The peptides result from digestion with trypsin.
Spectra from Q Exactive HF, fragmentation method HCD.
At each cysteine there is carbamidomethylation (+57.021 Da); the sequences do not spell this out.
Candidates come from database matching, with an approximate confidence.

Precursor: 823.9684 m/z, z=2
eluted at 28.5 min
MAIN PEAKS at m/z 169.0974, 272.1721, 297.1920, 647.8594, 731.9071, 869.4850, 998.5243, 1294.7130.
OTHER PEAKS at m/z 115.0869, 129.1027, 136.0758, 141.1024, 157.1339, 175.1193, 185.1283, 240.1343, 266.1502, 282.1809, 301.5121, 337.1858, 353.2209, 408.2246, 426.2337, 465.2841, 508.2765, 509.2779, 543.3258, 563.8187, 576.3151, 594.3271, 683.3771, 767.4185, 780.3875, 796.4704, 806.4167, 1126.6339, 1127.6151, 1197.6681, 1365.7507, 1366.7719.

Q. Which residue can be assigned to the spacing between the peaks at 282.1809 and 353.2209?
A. The observed gap, 71.0400, agrees with the residue mass of alanine (A), 71.0371.

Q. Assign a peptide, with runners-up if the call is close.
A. LAPAPAKEPTQPLTGR
ID confidence: 0.99

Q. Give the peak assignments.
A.
ion	m/z
y8	869.4850
y12	1294.7130
y14(2+)	731.9071
y12(2+)	647.8594
internal-AP	169.0974
y9	998.5243
internal-PAK	297.1920
y8-H2O(2+)	426.2337
b3	282.1809
internal-AP-CO	141.1024
y1	175.1193
y10	1126.6339
y5	543.3258
internal-APA	240.1343
y15(2+)	767.4185
y13(2+)	683.3771
y10(2+)	563.8187
internal-APAP	337.1858
b2	185.1283
y13	1365.7507
internal-PAPAKE	594.3271
y11	1197.6681
a2	157.1339
internal-PAPAK	465.2841
b4	353.2209
internal-PAP	266.1502

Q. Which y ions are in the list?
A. y1, y5, y8, y9, y10, y11, y12, y13, y14 and y15.

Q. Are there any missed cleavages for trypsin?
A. The sequence shows 1: after K7.